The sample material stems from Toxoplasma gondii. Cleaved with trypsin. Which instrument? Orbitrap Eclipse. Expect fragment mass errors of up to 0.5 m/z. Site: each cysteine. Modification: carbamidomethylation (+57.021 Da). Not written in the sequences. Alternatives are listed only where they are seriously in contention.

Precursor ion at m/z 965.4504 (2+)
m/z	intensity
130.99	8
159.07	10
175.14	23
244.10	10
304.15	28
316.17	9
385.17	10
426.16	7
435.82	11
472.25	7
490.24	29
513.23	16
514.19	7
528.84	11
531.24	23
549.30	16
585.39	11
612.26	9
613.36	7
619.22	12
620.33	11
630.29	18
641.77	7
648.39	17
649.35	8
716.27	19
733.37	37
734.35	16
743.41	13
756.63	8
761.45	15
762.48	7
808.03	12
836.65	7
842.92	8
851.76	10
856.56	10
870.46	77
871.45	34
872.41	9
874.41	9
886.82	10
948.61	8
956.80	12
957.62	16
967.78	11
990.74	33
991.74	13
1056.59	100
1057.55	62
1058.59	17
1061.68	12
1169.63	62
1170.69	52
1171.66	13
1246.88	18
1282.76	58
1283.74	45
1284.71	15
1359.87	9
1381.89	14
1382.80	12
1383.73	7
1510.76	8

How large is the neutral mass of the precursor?
M = (m/z − 1.00728) × 2 = 1928.886 Da.

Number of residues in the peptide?
It has 17 residues.

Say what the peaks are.
y1 at 175.14, y2 at 304.15, y4-H2O at 472.25, y4 at 490.24, y8^2 at 528.84, b6-H2O at 531.24, b6 at 549.30, y9^2 at 585.39, y5 at 619.22, b7-H2O at 630.29, y10^2 at 641.77, b7 at 648.39, b7 M+1 at 649.35, y6-NH3 at 716.27, y6 at 733.37, y6 M+1 at 734.35, b8-H2O at 743.41, b8 at 761.45, b8 M+1 at 762.48, y14^2 at 842.92, b9-H2O at 856.56, y7 at 870.46, y7 M+1 at 871.45, b9 at 874.41, y15^2 at 886.82, prec-H2O^2 at 956.80, y8 at 1056.59, y8 M+1 at 1057.55, y9 at 1169.63, y9 M+1 at 1170.69, y10 at 1282.76, y10 M+1 at 1283.74, y11 at 1381.89, y11 M+1 at 1382.80, y12 at 1510.76

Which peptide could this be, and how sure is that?
SASSSEVLLWHNEGEER
Conf.: 99%